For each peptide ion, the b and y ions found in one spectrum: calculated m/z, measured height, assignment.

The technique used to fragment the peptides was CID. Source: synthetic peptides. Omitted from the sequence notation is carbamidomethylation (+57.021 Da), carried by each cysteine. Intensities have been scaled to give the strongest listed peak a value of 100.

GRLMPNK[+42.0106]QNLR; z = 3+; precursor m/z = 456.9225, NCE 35
175.1190 [12] [y1]
214.1299 [4] [b2]
229.6308 [1] [b4²⁺]
265.6559 [9] [y4²⁺]
278.1572 [4] [b5²⁺]
288.2030 [15] [y2]
327.2139 [9] [b3]
335.1787 [11] [b6²⁺]
350.7086 [31] [y5²⁺]
402.2459 [66] [y3]
407.7301 [2] [y6²⁺]
420.2314 [100] [b7²⁺]
458.2544 [7] [b4]
484.2607 [41] [b8²⁺]
521.7767 [3] [y8²⁺]
530.3045 [74] [y4]
541.2822 [13] [b9²⁺]
555.3072 [2] [b5]
578.3188 [1] [y9²⁺]
597.8242 [27] [b10²⁺]
669.3501 [17] [b6]
700.4100 [18] [y5]
814.4530 [5] [y6]
839.4556 [5] [b7]
911.5057 [1] [y7]

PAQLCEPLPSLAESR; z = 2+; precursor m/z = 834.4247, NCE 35
262.1510 [3] [y2]
297.1557 [13] [b3]
391.1936 [3] [y3]
410.2398 [8] [b4]
462.2307 [7] [y4]
570.2704 [8] [b5]
575.3148 [3] [y5]
662.3468 [2] [y6]
699.3130 [32] [b6]
750.3798 [8] [y13²⁺]
759.3995 [56] [y7]
785.8983 [2] [y14²⁺]
796.3658 [2] [b7]
872.4836 [4] [y8]
909.4499 [26] [b8]
969.5364 [100] [y9]
1006.5026 [2] [b9]
1093.5347 [2] [b10]
1098.5790 [30] [y10]
1206.6188 [5] [b11]
1258.6096 [37] [y11]
1277.6559 [3] [b12]
1371.6937 [16] [y12]
1406.6985 [3] [b13]

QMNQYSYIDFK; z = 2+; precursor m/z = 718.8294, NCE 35
260.1064 [7] [b2]
294.1812 [51] [y2]
343.1814 [1] [y5²⁺]
374.1493 [12] [b3]
386.6974 [2] [y6²⁺]
409.2082 [67] [y3]
468.2291 [11] [y7²⁺]
502.2079 [5] [b4]
522.2922 [40] [y4]
532.2584 [5] [y8²⁺]
589.2798 [16] [y9²⁺]
654.8001 [55] [y10²⁺]
665.2712 [10] [b5]
685.3555 [46] [y5]
752.3032 [4] [b6]
772.3876 [100] [y6]
915.3665 [3] [b7]
935.4509 [74] [y7]
1028.4506 [6] [b8]
1063.5095 [13] [y8]
1143.4775 [15] [b9]
1177.5524 [34] [y9]
1290.5459 [3] [b10]
1308.5929 [1] [y10]

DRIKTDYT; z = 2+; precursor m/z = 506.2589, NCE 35
272.1353 [10] [b2]
283.1288 [23] [y2]
307.6847 [2] [b5²⁺]
365.1981 [16] [b6²⁺]
385.2194 [20] [b3]
398.1558 [7] [y3]
446.7298 [95] [b7²⁺]
448.7455 [100] [y7²⁺]
499.2035 [1] [y4]
513.3143 [17] [b4]
614.3621 [10] [b5]
627.2985 [3] [y5]
729.3890 [43] [b6]
740.3825 [5] [y6]
892.4523 [5] [b7]

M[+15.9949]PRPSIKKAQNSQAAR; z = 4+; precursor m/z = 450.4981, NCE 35
175.1190 [4] [y1]
246.1561 [5] [y2]
266.6455 [3] [y5²⁺]
293.1443 [1] [b5²⁺]
317.1932 [28] [y3]
367.8756 [2] [y10³⁺]
385.2219 [1] [b10³⁺]
387.6963 [1] [y7²⁺]
401.1966 [2] [b3]
405.5703 [3] [y11³⁺]
413.7338 [3] [b7²⁺]
423.2148 [17] [y8²⁺]
434.5810 [100] [y12³⁺]
445.2518 [5] [y4]
466.9319 [1] [y13³⁺]
477.7813 [9] [b8²⁺]
487.2623 [3] [y9²⁺]
494.9330 [8] [b13³⁺]
513.2999 [3] [b9²⁺]
518.9656 [3] [y14³⁺]
532.2838 [9] [y5]
542.2911 [2] [b15³⁺]
551.3098 [12] [y10²⁺]
577.3292 [4] [b10²⁺]
585.2814 [4] [b5]
607.8518 [1] [y11²⁺]
634.3506 [10] [b11²⁺]
646.3267 [2] [y6]
677.8666 [4] [b12²⁺]
698.3654 [4] [b6]
699.8942 [2] [y13²⁺]

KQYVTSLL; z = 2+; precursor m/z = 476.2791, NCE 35
245.1860 [10] [y2]
257.1608 [3] [b2]
332.2180 [11] [y3]
354.1898 [3] [b6²⁺]
410.7318 [56] [b7²⁺]
420.2242 [8] [b3]
433.2657 [32] [y4]
519.2925 [39] [b4]
532.3341 [5] [y5]
620.3402 [21] [b5]
695.3974 [7] [y6]
707.3723 [28] [b6]
820.4564 [100] [b7]

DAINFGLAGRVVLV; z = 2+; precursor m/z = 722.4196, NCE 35
231.1703 [8] [y2]
330.2387 [3] [y3]
429.3072 [3] [y4]
508.2696 [6] [b10²⁺]
557.8038 [19] [b11²⁺]
561.2667 [2] [b5]
572.8455 [2] [y11²⁺]
585.4083 [3] [y5]
607.3380 [63] [b12²⁺]
618.2882 [1] [b6]
629.3875 [2] [y12²⁺]
642.4297 [10] [y6]
663.8801 [100] [b13²⁺]
713.4669 [6] [y7]
802.4094 [4] [b8]
826.5509 [1] [y8]
859.4308 [1] [b9]
883.5724 [6] [y9]
1015.5320 [10] [b10]
1030.6407 [2] [y10]
1114.6003 [14] [b11]
1144.6837 [2] [y11]
1213.6688 [37] [b12]